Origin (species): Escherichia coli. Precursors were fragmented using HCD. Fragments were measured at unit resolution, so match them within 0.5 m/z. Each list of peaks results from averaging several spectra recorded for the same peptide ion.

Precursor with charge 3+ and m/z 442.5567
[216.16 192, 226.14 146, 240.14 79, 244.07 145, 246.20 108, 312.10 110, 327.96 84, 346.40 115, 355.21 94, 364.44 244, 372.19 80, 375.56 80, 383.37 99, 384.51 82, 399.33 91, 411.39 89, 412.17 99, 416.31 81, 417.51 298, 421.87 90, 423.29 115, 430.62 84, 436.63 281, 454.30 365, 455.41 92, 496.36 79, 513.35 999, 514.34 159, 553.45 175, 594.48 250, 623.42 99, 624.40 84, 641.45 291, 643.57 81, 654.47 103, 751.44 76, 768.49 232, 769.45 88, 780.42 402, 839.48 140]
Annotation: 246.20 = y2; 327.96 = y6^2 or b7-H2O^2; 383.37 = y3; 411.39 = y8-H2O^2; 416.31 = b4; 454.30 = y4; 455.41 = y4+i; 553.45 = y5; 654.47 = y6; 751.44 = y7-NH3; 768.49 = y7; 769.45 = y7+i; 839.48 = y8
Sequences that fit:
- ATENAANTVAHAR, probability 99%
Modifications: none
Elemental formula: C53H88N20O20
Protein's organism: Escherichia coli
Order not shown by the fragments: A1-N4, A12-R13